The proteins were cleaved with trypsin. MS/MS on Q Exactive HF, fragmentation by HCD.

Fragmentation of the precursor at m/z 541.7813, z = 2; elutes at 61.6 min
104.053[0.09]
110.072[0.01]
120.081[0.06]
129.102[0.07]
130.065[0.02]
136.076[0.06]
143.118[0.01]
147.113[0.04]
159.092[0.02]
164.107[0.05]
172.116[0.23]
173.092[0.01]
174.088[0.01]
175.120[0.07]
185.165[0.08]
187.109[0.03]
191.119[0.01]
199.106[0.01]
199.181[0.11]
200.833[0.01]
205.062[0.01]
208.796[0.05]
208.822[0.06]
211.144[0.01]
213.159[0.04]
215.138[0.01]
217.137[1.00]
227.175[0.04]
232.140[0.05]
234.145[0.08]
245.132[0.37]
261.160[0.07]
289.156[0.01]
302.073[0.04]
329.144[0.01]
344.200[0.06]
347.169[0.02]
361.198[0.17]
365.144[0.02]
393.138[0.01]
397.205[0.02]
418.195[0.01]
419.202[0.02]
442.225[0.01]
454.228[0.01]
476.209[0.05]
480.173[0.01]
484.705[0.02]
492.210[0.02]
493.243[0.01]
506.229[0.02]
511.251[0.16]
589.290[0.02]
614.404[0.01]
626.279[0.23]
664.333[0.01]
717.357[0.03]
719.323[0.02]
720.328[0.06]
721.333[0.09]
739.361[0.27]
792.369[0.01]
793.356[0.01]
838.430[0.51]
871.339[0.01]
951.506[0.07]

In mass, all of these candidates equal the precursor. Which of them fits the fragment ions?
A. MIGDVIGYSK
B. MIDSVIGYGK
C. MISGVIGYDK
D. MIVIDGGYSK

D; MIVIDGGYSK. A count of matched b and y ions gives 7 for A, 4 for B, 4 for C and 11 for D.

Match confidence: 0.99
Ion assignments: 217.137 [a2]; 838.430 [y8]; 245.132 [b2]; 739.361 [y7]; 626.279 [y6]; 511.251 [y5]; 104.053 [M immonium]; 185.165 [IV-CO internal]; 234.145 [y2]; 951.506 [y9]; 129.102 [y1-H2O]; 136.076 [Y immonium]; 344.200 [b3]; 147.113 [y1]; 213.159 [IV internal]; 365.144 [GGYS internal]; 397.205 [y3]; 454.228 [y4]; 493.243 [y5-H2O]; 393.138 [DGGY internal]